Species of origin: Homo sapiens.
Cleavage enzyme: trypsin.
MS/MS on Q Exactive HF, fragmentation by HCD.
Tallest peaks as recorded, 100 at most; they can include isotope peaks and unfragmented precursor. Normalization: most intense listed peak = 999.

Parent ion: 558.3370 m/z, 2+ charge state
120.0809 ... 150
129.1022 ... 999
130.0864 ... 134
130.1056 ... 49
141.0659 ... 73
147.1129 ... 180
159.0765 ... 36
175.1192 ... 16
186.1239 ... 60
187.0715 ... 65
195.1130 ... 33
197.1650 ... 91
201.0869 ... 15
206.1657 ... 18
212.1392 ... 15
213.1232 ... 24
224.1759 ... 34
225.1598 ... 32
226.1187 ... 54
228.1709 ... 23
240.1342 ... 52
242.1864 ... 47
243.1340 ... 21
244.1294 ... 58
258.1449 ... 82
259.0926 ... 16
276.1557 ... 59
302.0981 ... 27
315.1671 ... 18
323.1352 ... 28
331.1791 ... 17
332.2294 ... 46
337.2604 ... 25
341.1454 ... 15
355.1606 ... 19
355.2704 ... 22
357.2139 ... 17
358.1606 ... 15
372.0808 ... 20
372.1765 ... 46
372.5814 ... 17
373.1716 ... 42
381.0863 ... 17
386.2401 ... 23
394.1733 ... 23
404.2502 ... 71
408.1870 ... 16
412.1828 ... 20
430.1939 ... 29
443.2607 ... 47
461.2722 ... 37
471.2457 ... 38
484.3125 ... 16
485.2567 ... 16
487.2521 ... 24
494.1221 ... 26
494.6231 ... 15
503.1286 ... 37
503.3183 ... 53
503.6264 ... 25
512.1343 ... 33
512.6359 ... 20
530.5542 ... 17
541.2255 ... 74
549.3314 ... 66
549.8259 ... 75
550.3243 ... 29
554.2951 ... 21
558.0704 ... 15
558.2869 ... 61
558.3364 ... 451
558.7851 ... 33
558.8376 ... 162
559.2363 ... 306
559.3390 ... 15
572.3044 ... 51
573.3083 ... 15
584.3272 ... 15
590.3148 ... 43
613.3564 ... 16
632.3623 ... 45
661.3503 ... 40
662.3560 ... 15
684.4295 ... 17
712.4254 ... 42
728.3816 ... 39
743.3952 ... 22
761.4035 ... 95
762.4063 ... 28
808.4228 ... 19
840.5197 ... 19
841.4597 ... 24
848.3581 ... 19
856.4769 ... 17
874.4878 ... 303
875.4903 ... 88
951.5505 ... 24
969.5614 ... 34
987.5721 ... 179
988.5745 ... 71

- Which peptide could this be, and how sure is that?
  KLLEEVKEK
Probability: 0.99
Not ruled out: n/a

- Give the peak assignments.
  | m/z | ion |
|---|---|
| 129.10 | y1-H2O |
| 130.09 | y1-NH3 |
| 130.11 | y1-H2O isotope |
| 147.11 | y1 |
| 224.18 | b2-H2O |
| 225.16 | b2-NH3 |
| 242.19 | b2 |
| 258.14 | y2-H2O |
| 276.16 | y2 |
| 337.26 | b3-H2O |
| 355.27 | b3 |
| 357.21 | int. EVK |
| 358.16 | int. EEV |
| 372.18 | int. LEE |
| 386.24 | y3-H2O |
| 404.25 | y3 |
| 471.25 | int. LEEV |
| 484.31 | b4 |
| 503.32 | y4 |
| 549.33 | prec-H2O²⁺ |
| 549.83 | prec-NH3²⁺ |
| 550.32 | prec-NH3²⁺ isotope |
| 558.34 | prec²⁺ |
| 558.84 | prec²⁺ isotope |
| 559.34 | prec²⁺ 2nd isotope |
| 613.36 | b5 |
| 632.36 | y5 |
| 684.43 | a6 |
| 712.43 | b6 |
| 743.40 | y6-H2O |
| 761.40 | y6 |
| 762.41 | y6 isotope |
| 840.52 | b7 |
| 856.48 | y7-H2O |
| 874.49 | y7 |
| 875.49 | y7 isotope |
| 951.55 | b8-H2O |
| 969.56 | b8 |
| 987.57 | y8 |
| 988.57 | y8 isotope |

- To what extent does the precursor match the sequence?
  The theoretical value, m/z 558.3372, yields a relative error of -0.3 ppm.

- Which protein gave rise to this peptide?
  NACHT, LRR and PYD domains-containing protein 7 (NLRP7, Q8WX94), residues 949 to 957.